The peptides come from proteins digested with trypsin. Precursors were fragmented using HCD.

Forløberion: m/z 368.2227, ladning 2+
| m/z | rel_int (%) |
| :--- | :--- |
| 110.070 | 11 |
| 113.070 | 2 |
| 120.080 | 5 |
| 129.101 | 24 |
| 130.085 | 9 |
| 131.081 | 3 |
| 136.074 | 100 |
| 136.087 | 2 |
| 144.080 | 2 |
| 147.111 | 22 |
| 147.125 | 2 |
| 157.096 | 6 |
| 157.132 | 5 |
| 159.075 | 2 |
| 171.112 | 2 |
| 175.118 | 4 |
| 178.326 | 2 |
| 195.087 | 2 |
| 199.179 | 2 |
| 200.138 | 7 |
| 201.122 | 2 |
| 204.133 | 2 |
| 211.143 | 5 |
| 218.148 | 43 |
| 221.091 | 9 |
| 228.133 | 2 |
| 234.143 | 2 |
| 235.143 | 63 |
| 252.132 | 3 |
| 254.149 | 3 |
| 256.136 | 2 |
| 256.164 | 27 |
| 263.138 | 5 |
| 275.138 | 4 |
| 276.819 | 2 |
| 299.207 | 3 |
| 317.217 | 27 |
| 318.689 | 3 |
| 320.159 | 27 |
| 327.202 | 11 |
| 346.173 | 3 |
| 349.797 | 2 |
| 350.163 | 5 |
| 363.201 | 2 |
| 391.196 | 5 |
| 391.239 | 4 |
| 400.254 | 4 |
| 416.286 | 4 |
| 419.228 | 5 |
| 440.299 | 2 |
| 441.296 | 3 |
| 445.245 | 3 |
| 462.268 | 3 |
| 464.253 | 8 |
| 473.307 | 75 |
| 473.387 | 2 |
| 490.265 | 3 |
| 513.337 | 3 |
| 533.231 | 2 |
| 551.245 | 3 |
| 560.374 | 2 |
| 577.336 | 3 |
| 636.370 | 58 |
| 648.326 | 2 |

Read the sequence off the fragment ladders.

Precursor m/z = 368.2227, charge = 2+, neutral mass = 734.431 Da.

Reading the y ions from the C-terminus, with water plus a proton (19.018) as the start:
y1 147.111: +128.093 = K
y2 218.148: +71.037 = A
y3 317.217: +99.069 = V
y4 416.286: +99.069 = V
y5 473.307: +57.021 = G
y6 636.370: +163.063 = Y
The whole peptide (MH+) lies 99.07 above the last y ion, matching V

From a start of one proton (1.007), the b ions read from the N-terminal end:
b2 263.138: +262.131 = perhaps V + Y (order unknown)
b3 320.159: +57.021 = G
b4 419.228: +99.069 = V
Last b ion to MH+ minus water: 298.20 = residues not identified by this step

With a calculated mass of 734.433 Da, VYGVVAK is the matched peptide.

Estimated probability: 0.99
Explained peaks: 147.11 [y1] | 218.15 [y2] | 317.22 [y3] | 416.29 [y4] | 473.31 [y5] | 636.37 [y6] | 318.69 [y6^2] | 263.14 [b2] | 320.16 [b3] | 419.23 [b4] | 129.10 [y1-H2O] | 130.09 [y1-NH3] | 200.14 [y2-H2O] | 201.12 [y2-NH3] | 299.21 [y3-H2O] | 235.14 [a2] | 157.10 [internal GV] | 171.11 [internal VA] | 221.09 [internal YG] | 256.16 [internal GVV] | 327.20 [internal GVVA] | 136.07 [imm Y]